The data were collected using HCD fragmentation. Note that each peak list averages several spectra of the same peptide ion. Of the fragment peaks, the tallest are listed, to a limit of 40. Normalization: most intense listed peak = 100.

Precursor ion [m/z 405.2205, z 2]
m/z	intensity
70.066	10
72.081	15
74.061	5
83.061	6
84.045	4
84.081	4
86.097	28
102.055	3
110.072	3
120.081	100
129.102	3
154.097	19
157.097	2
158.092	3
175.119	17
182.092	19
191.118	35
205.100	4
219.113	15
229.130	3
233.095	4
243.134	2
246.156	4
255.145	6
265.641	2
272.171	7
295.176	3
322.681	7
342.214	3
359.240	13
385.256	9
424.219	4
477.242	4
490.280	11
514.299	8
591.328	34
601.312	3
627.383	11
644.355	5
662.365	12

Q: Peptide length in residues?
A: Peptide length = 7 residues.

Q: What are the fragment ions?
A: 74.061 = Imm-T | 86.097 = Imm-L/I | 120.081 = Imm-F | 158.092 = y1-NH3 | 175.119 = y1 | 191.118 = a2 | 205.100 = internal-TM-CO | 219.113 = b2 | 229.130 = y2-NH3 | 233.095 = internal-TM | 246.156 = y2 | 322.681 = y6-H2O(2+) | 342.214 = y3-NH3 | 359.240 = y3 | 490.280 = y4 | 591.328 = y5 | 644.355 = y6-H2O | 662.365 = y6

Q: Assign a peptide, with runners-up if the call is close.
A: FATMLAR
Reliability: 99%

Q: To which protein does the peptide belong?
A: Tellurite methyltransferase (tehB, P25397), residues 189 to 195.